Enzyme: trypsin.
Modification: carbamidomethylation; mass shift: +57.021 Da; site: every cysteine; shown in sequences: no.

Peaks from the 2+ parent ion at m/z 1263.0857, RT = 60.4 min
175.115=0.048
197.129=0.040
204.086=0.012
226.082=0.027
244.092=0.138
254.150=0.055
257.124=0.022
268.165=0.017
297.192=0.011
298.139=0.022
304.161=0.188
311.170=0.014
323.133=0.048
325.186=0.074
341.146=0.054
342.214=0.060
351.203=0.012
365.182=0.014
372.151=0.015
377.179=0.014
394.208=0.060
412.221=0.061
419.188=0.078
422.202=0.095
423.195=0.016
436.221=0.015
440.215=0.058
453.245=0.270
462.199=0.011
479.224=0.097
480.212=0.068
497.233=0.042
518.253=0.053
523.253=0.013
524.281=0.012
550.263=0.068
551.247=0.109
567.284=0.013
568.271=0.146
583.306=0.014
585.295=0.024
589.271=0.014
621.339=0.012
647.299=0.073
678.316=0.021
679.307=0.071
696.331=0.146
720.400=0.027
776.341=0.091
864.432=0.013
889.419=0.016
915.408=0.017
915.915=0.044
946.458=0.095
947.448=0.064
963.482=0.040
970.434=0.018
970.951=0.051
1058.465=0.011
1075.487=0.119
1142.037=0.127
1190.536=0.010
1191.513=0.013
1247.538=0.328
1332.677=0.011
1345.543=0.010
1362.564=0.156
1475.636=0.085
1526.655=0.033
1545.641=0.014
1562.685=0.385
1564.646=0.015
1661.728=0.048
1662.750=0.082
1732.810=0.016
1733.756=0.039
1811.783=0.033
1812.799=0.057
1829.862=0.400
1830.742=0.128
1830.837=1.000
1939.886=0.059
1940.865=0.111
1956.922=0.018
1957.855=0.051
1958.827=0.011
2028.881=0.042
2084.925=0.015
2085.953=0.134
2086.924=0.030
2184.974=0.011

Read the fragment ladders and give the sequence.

The precursor is at m/z 1263.0857, its charge is 2+, and its neutral mass is 2524.157 Da.

From the C-terminus, the y series, with water plus one proton (19.018) as its origin:
y2 304.161: +285.143 = tentatively E + R, or V + W, order unknown
y3 419.188: +115.027 = D
y4 518.253: +99.065 = V
y5 647.299: +129.046 = E
y6 776.341: +129.042 = E
y7 889.419: +113.078 = L/I
y8 946.458: +57.039 = G
y9 1075.487: +129.029 = E
y11 1247.538: +172.051 = tentatively D + G, order unknown
y12 1362.564: +115.026 = D
y13 1475.636: +113.072 = L/I
y14 1562.685: +87.049 = S
y16 1732.810: +170.125 = tentatively A + V, or G + L/I, order unknown
y17 1829.862: +97.052 = P
Remaining mass between the last y ion and MH+: 695.30 = a stretch of undetermined residues

In the b series, reading runs from the N-terminus and begins at a proton (1.007):
b2 244.092: +243.085 = tentatively D + Q, or E + N, or G + W, order unknown
b3 341.146: +97.054 = P
b4 440.215: +99.069 = V
b5 497.233: +57.018 = G
b6 568.271: +71.038 = A
b7 696.331: +128.060 = Q
b9 864.432: +168.101 = tentatively A + P, order unknown
b10 963.482: +99.050 = V

From b 864.432, y 1732.810 and the neutral mass: 71.07 = A

Together the steps give <243.085>PVGAQPAVSLD<172.051>EGLEEVD<285.143>, with each open stretch written as its mass. L is written for L/I.

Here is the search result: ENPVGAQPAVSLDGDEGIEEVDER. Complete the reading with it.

- EN: calculated 243.086, observed 243.085
- GD: calculated 172.048, observed 172.051
- ER: calculated 285.144, observed 285.143
Whole peptide: calculated 2524.157 Da, measured 2524.157.

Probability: 99%
Fragment assignments:
* 197.13 = internal PV
* 226.08 = b(2)-H2O
* 244.09 = b(2)
* 254.15 = internal PVG
* 257.12 = internal GAQ
* 268.17 = internal PAV
* 304.16 = y(2)
* 311.17 = internal NPV
* 323.13 = b(3)-H2O
* 325.19 = internal PVGA
* 341.15 = b(3)
* 412.22 = a(4)
* 419.19 = y(3)
* 422.20 = b(4)-H2O
* 423.20 = b(4)-NH3
* 440.22 = b(4)
* 453.25 = internal PVGAQ
* 479.22 = b(5)-H2O
* 480.21 = b(5)-NH3
* 497.23 = b(5)
* 518.25 = y(4)
* 550.26 = b(6)-H2O
* 551.25 = b(6)-NH3
* 568.27 = b(6)
* 583.31 = internal PAVSLD
* 647.30 = y(5)
* 678.32 = b(7)-H2O
* 679.31 = b(7)-NH3
* 696.33 = b(7)
* 776.34 = y(6)
* 864.43 = b(9)
* 889.42 = y(7)
* 915.41 = y(17)++
* 946.46 = y(8)
* 963.48 = b(10)
* 970.43 = y(18)-H2O++
* 970.95 = y(18)-NH3++
* 1058.47 = y(9)-NH3
* 1075.49 = y(9)
* 1190.54 = y(10)
* 1247.54 = y(11)
* 1345.54 = y(12)-NH3
* 1362.56 = y(12)
* 1475.64 = y(13)
* 1545.64 = y(14)-NH3
* 1562.69 = y(14)
* 1661.73 = y(15)
* 1732.81 = y(16)
* 1812.80 = y(17)-NH3
* 1829.86 = y(17)
* 1939.89 = y(18)-H2O
* 1940.87 = y(18)-NH3
* 2085.95 = y(20)